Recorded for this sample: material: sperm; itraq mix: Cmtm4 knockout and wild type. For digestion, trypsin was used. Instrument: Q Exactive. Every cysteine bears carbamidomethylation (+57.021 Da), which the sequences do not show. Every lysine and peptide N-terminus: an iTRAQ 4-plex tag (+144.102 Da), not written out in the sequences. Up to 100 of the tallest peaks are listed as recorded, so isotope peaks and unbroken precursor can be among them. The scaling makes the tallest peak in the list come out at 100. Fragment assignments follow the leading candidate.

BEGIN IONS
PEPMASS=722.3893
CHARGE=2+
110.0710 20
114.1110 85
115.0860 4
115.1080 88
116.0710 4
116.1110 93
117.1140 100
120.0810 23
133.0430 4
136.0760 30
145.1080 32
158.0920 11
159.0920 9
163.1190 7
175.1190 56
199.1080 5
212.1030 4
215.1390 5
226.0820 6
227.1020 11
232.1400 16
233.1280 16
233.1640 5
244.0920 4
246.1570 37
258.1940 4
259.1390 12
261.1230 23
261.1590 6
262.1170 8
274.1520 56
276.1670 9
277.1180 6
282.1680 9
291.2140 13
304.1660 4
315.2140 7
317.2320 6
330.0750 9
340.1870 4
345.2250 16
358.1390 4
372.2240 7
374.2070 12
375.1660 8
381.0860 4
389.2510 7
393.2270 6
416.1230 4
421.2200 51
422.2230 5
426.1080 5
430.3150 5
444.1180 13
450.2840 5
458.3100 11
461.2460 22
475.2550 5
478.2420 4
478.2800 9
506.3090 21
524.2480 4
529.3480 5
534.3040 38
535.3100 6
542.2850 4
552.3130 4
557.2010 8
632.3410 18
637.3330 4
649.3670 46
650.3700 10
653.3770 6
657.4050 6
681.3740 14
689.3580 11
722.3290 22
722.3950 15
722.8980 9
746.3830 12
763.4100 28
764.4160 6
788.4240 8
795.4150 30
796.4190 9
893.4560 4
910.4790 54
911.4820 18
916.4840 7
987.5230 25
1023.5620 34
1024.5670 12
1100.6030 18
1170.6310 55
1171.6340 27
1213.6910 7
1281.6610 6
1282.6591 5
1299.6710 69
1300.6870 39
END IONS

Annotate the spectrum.
y1 (175.1190); y2 (276.1670); y3 (389.2510); y4 (552.3130); y5 (649.3670); y6 (763.4100); y7 (910.4790); y8 (1023.5620); y9 (1170.6310); b1 (274.1520); b2 (421.2200); b3 (534.3040); b4 (681.3740); b5 (795.4150); y1-NH3 (158.0920); y2-NH3 (259.1390); y3-NH3 (372.2240); y5-NH3 (632.3410); y6-NH3 (746.3830); y7-NH3 (893.4560); a1 (246.1570); a2 (393.2270); a3 (506.3090); a4 (653.3770); parent++ (722.3950); internal NP (212.1030); internal LT (215.1390); internal PY-CO (233.1280); internal FL-CO (233.1640); internal PY (261.1230); internal FL (261.1590); internal FN (262.1170); internal PYL (374.2070); internal NPY (375.1660); internal PYLT (475.2550); immonium F (120.0810); immonium Y (136.0760); tag ion (145.1080); reporter (114.1110); reporter (115.1080); reporter (116.1110); reporter (117.1140); b2 13C (422.2230); b3 13C (535.3100); y5 13C (650.3700); parent++ 13C (722.8980); y6 13C (764.4160); b5 13C (796.4190); y7 13C (911.4820); y8 13C (1024.5670); y9 13C (1171.6340)

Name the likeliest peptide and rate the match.
EFLFNPYLTR, very strong, 99%

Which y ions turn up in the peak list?
y1, y2, y3, y4, y5, y6, y7, y8 and y9.

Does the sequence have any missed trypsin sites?
There are none.

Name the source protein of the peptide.
Homeobox protein Hox-C8 (Hoxc8, P09025), residues 167 to 176; number of other genes with the same peptide: 2.

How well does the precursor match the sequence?
The calculated m/z equals 722.3913; accordingly, the error equals -2.7 ppm.